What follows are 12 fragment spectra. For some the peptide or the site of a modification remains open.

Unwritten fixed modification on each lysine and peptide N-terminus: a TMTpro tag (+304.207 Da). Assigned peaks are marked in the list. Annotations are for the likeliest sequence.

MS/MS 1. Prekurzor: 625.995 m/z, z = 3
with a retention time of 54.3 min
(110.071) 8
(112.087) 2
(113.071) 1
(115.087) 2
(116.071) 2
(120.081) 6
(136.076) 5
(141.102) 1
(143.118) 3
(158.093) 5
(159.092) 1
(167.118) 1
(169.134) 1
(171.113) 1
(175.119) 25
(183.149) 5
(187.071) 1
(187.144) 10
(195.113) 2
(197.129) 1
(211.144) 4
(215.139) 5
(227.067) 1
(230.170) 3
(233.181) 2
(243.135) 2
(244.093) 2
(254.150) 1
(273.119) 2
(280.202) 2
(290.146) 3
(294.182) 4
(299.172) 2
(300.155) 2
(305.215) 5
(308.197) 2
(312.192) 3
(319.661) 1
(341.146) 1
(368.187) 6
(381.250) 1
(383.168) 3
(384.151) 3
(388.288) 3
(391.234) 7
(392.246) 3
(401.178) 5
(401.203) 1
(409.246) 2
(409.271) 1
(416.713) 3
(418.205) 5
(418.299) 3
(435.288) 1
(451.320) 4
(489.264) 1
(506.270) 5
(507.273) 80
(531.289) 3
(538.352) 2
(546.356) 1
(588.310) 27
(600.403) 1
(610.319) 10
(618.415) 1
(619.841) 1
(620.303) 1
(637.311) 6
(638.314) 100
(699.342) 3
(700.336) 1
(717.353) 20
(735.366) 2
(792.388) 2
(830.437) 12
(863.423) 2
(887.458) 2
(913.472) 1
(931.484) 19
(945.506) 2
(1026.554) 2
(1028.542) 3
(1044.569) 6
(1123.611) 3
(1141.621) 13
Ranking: none found

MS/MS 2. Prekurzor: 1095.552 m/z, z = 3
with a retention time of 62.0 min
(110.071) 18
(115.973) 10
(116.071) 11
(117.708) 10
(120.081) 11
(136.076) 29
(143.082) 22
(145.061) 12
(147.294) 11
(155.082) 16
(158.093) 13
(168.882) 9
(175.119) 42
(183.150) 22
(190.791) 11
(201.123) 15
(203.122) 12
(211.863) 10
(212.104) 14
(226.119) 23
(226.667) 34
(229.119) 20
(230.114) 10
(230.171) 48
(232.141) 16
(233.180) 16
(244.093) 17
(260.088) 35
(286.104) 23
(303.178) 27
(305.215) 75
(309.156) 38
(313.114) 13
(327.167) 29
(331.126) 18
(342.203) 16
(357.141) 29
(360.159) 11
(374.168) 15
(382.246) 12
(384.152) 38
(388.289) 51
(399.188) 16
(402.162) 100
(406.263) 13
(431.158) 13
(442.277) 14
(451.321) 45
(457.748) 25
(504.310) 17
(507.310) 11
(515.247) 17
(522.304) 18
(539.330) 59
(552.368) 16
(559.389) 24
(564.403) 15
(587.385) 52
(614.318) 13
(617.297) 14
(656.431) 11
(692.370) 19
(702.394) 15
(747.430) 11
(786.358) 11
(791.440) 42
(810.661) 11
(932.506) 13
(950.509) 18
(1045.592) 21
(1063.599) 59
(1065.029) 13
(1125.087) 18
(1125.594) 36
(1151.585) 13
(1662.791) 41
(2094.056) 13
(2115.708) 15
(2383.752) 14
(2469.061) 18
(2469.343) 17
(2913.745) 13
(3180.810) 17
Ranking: unassigned

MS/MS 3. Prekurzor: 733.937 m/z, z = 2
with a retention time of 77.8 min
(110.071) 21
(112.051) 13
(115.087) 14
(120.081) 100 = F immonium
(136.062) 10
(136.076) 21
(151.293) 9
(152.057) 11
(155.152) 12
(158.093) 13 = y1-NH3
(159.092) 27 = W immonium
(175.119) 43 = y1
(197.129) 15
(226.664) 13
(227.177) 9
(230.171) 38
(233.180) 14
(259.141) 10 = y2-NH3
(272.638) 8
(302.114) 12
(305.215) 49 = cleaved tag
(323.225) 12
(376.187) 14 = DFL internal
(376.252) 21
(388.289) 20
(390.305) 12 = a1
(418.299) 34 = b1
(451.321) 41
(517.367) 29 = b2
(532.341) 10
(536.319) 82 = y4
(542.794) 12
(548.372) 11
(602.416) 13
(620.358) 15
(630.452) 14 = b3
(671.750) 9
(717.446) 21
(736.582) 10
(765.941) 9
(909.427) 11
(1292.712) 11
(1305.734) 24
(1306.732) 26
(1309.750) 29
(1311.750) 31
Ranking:
1) IVIWDFLTR - 0.60
2) other - 0.40

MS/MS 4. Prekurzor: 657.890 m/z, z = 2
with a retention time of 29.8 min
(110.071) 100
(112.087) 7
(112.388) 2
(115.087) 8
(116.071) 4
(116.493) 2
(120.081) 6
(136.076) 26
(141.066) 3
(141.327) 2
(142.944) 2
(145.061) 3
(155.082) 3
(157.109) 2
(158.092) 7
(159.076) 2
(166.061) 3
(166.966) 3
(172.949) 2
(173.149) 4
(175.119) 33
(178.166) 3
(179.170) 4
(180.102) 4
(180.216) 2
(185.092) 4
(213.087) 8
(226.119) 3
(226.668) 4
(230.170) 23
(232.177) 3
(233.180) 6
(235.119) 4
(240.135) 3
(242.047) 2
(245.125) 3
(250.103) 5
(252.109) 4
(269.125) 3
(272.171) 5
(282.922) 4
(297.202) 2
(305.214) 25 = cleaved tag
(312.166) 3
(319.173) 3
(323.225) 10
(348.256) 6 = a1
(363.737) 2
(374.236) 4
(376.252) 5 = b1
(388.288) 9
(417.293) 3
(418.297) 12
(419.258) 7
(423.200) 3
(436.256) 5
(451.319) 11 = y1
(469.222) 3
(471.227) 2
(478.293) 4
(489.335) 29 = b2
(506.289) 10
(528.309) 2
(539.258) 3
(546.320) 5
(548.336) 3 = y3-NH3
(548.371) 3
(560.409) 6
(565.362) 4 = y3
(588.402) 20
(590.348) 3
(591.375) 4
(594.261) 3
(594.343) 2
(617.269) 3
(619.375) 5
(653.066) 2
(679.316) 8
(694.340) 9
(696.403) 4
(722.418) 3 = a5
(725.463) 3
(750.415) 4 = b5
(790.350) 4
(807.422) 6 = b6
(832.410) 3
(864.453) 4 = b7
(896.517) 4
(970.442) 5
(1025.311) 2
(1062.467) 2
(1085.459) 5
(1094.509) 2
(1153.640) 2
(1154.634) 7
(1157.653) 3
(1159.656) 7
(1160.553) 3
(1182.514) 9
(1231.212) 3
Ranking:
1) ALM[Oxidation]GGGGK - 0.45
2) other - 0.55

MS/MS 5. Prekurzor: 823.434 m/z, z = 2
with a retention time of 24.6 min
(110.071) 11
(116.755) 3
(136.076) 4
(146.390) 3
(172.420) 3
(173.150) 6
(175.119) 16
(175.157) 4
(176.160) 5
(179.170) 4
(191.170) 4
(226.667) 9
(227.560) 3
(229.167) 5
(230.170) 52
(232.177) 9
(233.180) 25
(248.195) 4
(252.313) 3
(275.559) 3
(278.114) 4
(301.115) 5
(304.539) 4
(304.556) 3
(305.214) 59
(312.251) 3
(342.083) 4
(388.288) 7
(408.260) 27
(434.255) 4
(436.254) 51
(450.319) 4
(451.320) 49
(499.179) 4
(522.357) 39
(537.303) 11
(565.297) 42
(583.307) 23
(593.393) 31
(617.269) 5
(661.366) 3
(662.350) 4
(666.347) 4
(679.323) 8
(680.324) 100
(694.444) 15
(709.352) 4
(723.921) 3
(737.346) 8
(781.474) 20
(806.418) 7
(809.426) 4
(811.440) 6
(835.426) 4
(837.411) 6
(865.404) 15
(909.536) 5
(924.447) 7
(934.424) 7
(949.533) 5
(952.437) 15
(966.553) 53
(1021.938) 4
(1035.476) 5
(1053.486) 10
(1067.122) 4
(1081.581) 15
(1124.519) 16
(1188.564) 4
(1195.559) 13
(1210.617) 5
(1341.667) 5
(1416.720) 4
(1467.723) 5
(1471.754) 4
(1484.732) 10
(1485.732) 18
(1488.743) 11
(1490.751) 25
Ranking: no peptide assigned

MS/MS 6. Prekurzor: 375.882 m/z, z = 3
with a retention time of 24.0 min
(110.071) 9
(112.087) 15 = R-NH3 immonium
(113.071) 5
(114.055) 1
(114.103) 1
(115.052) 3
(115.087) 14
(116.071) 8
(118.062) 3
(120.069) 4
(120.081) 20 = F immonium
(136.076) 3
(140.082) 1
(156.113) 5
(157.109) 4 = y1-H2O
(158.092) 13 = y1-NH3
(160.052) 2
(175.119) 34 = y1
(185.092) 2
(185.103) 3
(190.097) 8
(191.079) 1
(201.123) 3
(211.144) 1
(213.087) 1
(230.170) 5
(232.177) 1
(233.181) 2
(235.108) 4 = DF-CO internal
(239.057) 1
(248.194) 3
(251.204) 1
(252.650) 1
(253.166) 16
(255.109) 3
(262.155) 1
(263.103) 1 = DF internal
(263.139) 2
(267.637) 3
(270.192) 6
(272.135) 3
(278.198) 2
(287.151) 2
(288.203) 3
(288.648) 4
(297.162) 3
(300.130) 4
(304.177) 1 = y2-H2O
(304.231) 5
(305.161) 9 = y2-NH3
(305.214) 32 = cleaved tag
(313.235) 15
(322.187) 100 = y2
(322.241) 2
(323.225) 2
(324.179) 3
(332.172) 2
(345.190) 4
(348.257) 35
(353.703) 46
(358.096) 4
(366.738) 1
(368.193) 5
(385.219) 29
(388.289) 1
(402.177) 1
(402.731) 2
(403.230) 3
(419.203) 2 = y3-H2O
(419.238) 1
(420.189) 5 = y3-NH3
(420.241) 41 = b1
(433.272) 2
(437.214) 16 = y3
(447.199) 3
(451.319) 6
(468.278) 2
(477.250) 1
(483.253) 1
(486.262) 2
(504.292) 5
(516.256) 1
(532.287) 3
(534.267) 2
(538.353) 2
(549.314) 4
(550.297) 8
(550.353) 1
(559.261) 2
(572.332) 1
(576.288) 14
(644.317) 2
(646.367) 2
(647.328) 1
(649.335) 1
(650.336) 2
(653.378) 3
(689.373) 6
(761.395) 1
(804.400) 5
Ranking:
1) DIVGDFR - 0.35
2) other - 0.65

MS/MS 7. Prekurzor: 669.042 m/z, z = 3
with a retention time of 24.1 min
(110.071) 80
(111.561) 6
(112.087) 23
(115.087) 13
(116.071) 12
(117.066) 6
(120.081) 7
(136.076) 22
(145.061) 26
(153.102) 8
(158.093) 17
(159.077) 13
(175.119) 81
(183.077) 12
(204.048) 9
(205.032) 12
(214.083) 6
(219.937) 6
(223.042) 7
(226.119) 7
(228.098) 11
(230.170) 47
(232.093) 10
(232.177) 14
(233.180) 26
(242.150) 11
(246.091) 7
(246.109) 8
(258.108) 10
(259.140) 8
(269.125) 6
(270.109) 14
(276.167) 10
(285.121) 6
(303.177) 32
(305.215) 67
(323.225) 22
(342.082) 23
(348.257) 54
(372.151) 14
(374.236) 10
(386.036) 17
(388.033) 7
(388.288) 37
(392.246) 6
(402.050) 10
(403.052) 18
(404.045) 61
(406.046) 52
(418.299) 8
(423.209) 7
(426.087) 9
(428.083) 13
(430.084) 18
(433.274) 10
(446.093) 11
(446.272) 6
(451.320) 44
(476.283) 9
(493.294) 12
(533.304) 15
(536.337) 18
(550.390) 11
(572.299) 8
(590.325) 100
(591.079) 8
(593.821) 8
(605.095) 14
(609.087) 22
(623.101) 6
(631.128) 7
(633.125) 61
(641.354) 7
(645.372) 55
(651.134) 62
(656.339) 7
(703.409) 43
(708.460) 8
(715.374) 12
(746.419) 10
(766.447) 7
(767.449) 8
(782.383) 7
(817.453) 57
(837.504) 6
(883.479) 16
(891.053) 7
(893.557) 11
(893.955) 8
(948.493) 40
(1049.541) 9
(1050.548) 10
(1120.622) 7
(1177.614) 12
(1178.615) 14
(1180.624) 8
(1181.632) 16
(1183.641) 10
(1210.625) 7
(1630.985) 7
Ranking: no confident match

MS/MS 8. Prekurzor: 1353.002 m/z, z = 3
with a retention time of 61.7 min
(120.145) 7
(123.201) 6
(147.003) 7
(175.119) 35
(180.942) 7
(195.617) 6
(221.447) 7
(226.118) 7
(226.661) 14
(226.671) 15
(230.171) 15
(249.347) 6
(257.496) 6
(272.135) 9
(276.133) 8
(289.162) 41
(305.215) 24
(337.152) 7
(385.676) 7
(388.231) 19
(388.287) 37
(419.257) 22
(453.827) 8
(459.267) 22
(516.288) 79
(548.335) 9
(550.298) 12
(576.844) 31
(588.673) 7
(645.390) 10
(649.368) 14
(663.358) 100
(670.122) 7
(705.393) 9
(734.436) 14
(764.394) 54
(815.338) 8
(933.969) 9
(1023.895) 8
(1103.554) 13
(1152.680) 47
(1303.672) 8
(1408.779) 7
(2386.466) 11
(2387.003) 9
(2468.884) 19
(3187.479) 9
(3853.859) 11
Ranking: unidentified

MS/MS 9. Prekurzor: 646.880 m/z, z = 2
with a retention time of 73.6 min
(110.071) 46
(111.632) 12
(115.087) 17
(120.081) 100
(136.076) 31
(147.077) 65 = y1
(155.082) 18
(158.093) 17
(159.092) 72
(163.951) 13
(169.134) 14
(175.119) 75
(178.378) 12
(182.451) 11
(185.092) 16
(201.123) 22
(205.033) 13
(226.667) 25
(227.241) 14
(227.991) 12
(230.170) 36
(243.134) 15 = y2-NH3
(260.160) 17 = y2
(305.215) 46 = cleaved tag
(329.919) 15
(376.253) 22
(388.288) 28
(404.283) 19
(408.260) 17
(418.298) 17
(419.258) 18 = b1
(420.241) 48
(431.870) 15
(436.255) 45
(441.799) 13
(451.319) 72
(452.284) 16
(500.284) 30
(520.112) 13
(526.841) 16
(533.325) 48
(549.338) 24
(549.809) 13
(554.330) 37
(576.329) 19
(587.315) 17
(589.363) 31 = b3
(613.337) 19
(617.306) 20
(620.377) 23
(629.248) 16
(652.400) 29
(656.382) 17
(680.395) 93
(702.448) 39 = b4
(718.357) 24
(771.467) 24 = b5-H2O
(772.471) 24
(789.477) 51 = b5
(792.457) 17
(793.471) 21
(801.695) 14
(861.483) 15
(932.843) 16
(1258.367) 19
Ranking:
1) NLGLSMLLQ - 0.80
2) other - 0.20

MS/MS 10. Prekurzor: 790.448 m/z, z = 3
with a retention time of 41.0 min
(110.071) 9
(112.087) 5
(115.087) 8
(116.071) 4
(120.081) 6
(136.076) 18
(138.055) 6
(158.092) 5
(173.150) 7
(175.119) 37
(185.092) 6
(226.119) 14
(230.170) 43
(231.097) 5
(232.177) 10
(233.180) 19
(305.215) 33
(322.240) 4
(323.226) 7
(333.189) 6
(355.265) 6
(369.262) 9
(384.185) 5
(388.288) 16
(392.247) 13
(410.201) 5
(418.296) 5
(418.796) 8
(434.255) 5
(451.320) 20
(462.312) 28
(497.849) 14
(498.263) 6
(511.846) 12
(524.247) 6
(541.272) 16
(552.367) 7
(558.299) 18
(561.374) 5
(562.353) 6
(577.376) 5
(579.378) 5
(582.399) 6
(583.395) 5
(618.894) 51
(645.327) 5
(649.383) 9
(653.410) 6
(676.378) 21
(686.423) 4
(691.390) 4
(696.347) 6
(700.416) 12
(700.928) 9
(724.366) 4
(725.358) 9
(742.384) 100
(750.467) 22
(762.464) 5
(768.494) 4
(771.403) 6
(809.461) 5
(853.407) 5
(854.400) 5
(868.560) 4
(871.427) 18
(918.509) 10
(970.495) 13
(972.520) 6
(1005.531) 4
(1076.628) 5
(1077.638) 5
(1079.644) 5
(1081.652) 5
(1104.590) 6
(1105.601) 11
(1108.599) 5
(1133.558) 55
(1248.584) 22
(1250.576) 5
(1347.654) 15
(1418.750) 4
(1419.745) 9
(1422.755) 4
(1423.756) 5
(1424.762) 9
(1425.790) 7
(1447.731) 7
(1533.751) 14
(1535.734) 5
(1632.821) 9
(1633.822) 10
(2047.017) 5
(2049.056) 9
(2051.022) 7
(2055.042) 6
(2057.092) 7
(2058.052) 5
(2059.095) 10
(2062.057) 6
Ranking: unidentified

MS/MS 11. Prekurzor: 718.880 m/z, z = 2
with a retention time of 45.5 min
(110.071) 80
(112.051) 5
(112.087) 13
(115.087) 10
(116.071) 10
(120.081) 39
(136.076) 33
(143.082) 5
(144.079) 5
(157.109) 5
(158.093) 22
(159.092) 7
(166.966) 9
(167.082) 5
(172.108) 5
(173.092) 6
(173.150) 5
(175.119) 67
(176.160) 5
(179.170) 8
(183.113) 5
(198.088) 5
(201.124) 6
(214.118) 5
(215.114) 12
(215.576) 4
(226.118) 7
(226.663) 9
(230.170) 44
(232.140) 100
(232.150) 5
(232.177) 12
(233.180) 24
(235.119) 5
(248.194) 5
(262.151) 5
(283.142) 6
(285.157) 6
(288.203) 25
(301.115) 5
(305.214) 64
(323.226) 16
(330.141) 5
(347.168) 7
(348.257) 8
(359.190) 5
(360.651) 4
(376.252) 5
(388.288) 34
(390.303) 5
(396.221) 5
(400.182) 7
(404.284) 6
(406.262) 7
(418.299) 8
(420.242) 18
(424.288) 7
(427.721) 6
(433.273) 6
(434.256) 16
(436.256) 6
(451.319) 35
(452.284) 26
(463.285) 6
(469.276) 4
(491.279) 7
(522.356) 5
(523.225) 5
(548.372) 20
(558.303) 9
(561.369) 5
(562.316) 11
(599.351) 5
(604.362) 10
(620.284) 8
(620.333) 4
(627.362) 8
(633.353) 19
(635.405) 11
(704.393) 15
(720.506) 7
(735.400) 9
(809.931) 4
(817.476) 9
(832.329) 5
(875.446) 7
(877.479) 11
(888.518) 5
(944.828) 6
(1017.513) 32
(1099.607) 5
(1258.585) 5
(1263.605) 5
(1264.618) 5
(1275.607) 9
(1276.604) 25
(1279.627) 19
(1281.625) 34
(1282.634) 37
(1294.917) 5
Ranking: not identified

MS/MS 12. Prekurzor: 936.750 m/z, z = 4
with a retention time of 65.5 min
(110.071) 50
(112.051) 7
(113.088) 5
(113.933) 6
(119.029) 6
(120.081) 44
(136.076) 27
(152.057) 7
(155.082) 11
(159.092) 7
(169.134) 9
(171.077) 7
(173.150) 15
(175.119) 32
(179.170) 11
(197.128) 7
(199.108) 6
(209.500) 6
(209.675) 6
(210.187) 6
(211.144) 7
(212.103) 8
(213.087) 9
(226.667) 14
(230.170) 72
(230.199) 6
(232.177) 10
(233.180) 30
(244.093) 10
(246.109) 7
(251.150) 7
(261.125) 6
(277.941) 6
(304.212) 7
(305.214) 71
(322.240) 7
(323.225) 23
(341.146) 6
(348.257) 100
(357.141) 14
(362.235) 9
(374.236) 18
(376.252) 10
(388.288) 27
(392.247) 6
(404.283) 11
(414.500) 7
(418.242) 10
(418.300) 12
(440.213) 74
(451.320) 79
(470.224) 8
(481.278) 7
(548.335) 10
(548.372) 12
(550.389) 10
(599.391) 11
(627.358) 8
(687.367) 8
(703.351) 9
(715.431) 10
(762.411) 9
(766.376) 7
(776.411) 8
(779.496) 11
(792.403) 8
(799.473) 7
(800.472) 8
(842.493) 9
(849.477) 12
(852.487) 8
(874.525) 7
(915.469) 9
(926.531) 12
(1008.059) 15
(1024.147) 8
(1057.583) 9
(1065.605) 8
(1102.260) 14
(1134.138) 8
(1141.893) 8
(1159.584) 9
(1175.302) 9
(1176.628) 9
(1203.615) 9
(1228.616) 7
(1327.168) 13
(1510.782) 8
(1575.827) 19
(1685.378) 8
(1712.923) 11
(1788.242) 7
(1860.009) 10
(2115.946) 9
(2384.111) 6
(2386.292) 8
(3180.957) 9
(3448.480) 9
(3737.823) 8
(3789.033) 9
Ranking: no confident match

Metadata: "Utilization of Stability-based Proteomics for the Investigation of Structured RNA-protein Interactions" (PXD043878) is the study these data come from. The sample derives from Homo sapiens. For digestion, trypsin was used. How were the spectra acquired? On Orbitrap Exploris 480, using HCD.